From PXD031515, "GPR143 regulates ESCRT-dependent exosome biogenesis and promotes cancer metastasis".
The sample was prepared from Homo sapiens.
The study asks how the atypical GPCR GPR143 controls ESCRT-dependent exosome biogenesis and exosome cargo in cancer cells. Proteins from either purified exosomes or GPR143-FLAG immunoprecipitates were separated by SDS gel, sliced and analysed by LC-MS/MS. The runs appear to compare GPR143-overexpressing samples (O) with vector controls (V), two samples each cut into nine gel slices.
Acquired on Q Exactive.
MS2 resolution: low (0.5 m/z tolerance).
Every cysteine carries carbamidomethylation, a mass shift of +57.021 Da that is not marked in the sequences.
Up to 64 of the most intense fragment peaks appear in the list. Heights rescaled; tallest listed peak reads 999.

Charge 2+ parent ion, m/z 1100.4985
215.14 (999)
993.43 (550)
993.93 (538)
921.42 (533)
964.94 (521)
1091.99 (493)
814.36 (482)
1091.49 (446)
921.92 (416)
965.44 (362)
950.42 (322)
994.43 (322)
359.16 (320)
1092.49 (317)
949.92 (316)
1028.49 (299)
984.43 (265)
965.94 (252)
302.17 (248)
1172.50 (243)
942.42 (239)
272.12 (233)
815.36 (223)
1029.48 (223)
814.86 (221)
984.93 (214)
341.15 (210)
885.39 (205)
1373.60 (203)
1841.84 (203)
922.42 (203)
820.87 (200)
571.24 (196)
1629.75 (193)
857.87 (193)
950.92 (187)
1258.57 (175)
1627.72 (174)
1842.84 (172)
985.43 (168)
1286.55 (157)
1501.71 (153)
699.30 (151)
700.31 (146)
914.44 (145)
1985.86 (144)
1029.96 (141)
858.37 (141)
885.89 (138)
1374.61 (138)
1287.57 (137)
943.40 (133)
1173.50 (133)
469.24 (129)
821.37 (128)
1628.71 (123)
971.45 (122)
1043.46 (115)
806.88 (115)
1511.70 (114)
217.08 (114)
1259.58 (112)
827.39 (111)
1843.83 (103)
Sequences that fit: unassigned
Observed mass: 2198.982 Da